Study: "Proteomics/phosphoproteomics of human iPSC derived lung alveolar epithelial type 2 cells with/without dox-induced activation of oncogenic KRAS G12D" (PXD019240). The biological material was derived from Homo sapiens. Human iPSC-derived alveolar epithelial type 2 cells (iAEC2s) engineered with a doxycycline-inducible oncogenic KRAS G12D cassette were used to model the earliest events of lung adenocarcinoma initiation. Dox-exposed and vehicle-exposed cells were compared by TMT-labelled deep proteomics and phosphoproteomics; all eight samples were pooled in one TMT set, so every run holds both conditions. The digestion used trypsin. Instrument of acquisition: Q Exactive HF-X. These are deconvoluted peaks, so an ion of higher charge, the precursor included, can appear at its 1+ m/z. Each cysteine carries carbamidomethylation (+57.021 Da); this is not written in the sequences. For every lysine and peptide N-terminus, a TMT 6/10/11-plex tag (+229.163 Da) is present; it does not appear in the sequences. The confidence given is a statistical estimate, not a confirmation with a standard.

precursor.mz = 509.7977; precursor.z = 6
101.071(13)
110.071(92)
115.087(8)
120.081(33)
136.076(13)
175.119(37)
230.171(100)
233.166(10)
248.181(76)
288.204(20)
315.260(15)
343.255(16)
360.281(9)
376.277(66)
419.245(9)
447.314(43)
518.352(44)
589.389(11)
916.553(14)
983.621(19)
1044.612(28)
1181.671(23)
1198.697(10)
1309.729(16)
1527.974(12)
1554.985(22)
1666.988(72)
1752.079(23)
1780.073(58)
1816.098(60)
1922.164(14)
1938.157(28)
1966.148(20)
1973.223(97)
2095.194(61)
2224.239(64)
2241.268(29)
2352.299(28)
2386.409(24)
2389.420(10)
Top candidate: EAKEQHQKLWEEQLAAAK
Confidence in the match: 99%
Modifications: only the fixed ones
Calculated mass: 3052.7481 Da
Matched intensity: 60%
Bond coverage: 14 of 17
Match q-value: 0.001
Protein: Glucosidase 2 subunit beta (PRKCSH, P14314)
Location: 189-206
Organism: Homo sapiens
Precursor neutral mass: 3052.743 Da
Order not fixed by the main ion series: E1-E4
Peaks accounted for: 101.071 = Q immonium | 110.071 = H immonium | 230.171 = tag ion | 376.277 = y1 | 447.314 = y2 | 518.352 = y3 | 589.389 = y4 | 916.553 = b4 | 1044.612 = b5 | 1181.671 = b6 | 1309.729 = b7 | 1666.988 = b8 | 1752.079 = a9 | 1780.073 = b9 | 1938.157 = a10 | 1966.148 = b10 | 2095.194 = b11 | 2224.239 = b12 | 2352.299 = b13